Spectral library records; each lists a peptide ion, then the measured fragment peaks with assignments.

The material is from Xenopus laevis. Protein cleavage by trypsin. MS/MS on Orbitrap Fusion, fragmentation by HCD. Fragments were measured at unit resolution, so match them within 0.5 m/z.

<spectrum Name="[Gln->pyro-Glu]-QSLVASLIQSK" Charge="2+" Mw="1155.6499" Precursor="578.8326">
<mass_to_charge>120.2 129.1 130.1 147.1 173.1 175.1 201.2 221.2 234.2 242.1 285.1 288.2 344.2 355.1 356.0 357.1 362.2 383.2 411.2 430.9 448.9 475.2 497.2 498.2 534.1 559.4 561.1 588.3 632.6 667.4 675.5 676.5 677.4 679.8 728.5 746.4 747.3 762.3 787.6 790.8 804.5 808.1 826.6 829.7 844.8 845.7 923.6 931.4 958.5 981.5 991.5 993.3 1016.6 1017.3 1030.7 1031.7 1039.4 1057.4 1107.4 1117.8 1119.4 1147.2 1152.6 1163.6</mass_to_charge>
<intensity>190 238 210 249 292 320 505 356 214 231 272 441 346 954 904 691 378 366 399 165 192 298 181 196 209 224 273 214 180 198 671 438 178 140 125 999 470 113 140 121 103 61 70 63 59 96 115 109 96 91 89 82 48 61 83 63 49 52 29 30 36 34 51 27</intensity>
<ion>"" "y1-H2O" "" "y1" "" "" "" "" "y2" "" "" "" "y3-H2O" "" "" "" "y3" "a4" "b4" "" "" "y4" "" "" "" "" "" "y5" "" "" "y6" "" "" "" "y7-H2O" "y7" "y7 iso1" "" "" "" "" "" "" "" "" "" "b9" "" "y9" "" "" "" "" "" "" "" "" "" "" "" "" "" "" ""</ion>
</spectrum>
Posterior probability: 0.99

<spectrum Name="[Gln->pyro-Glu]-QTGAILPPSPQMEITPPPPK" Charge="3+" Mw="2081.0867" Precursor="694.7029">
<mass_to_charge>120.3 129.2 130.0 136.1 195.2 199.1 226.1 227.1 244.1 249.2 273.1 282.1 301.1 313.1 326.3 341.1 342.1 343.5 426.2 427.2 438.3 454.1 485.6 491.5 507.1 535.2 536.3 575.4 586.3 593.7 617.7 689.0 689.7 698.7 741.3 755.8 758.6 759.4 767.4 768.3 804.2 813.5 819.5 828.9 864.1 868.9 903.6 924.8 945.4 969.4 982.5 985.9 1001.3 1007.2 1009.5 1010.4 1017.2 1061.1 1111.2 1112.5 1124.4 1131.6 1158.4 1193.7 1218.7 1234.4 1235.7 1236.5 1245.1 1262.8 1322.8 1329.7 1330.6 1334.0 1380.8 1395.4 1410.5 1419.9 1420.7 1427.6 1452.8 1499.6 1514.8 1515.9 1516.7 1551.8 1566.7 1578.1 1645.1</mass_to_charge>
<intensity>122 215 117 281 131 134 133 119 144 145 106 147 89 118 85 999 219 81 428 112 153 514 103 88 106 524 201 89 247 82 140 224 251 187 136 116 675 477 195 116 134 205 122 140 104 99 135 118 114 275 158 116 66 61 77 54 46 51 71 83 55 65 97 77 73 29 37 66 80 35 35 23 27 26 33 28 27 71 54 29 22 31 26 34 32 22 30 25 18</intensity>
<ion>"" "" "" "" "" "" "y2-H2O" "" "y2" "" "" "" "" "a4" "" "y3" "" "" "a5" "" "y4" "b5" "" "" "" "y5" "y5 iso1" "" "" "" "y11^2" "p-H2O^3" "" "" "" "" "y14^2" "" "" "" "" "" "" "" "" "" "" "" "b10" "" "" "y19^2" "" "" "y9" "y9 iso1" "" "" "" "" "" "" "" "" "" "y11" "" "" "" "" "" "" "" "" "" "" "" "" "" "" "" "" "" "" "" "" "" "" ""</ion>
</spectrum>
Posterior probability: 0.99

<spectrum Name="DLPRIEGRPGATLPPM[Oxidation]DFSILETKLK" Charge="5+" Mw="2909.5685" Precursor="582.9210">
<mass_to_charge>120.2 129.0 130.0 141.1 147.2 173.2 201.1 202.1 229.1 230.2 235.1 261.1 301.1 360.2 366.3 383.7 388.3 393.1 416.0 457.2 489.4 490.4 491.3 495.9 518.3 519.1 561.0 574.9 575.8 618.4 623.5 632.6 675.0 675.9 688.9 731.4 732.5 745.5 768.0 771.1 772.0 803.1 803.9 805.2 844.5 845.4 879.2 904.6 911.5 920.5 931.5 932.6 962.6 1003.0 1027.5 1028.5 1033.8 1078.6 1083.4 1113.7 1138.8 1172.9 1193.7 1194.6 1195.7 1277.7 1287.7 1341.7 1342.7</mass_to_charge>
<intensity>103 97 89 117 52 62 922 153 70 76 63 60 66 50 53 40 38 50 79 105 89 69 55 47 183 81 208 999 208 230 102 140 162 105 291 194 115 115 104 152 95 254 185 73 106 81 101 52 96 40 197 70 40 29 21 13 23 37 16 11 14 12 60 35 15 13 15 12 12</intensity>
<ion>"imm(F)" "y1-H2O" "" "" "y1" "" "a2" "" "b2" "" "" "" "" "" "y6^2" "" "y3" "" "" "" "y4" "" "" "" "" "" "" "" "" "y5" "" "b12^2" "" "" "b13^2" "y6" "y6 iso1" "" "y13^2" "" "" "" "" "" "y7" "" "" "" "" "b8-NH3" "y8" "y8 iso1" "" "" "" "" "" "y9" "" "" "" "" "y10" "y10 iso1" "" "" "" "" ""</ion>
</spectrum>
Posterior probability: 0.99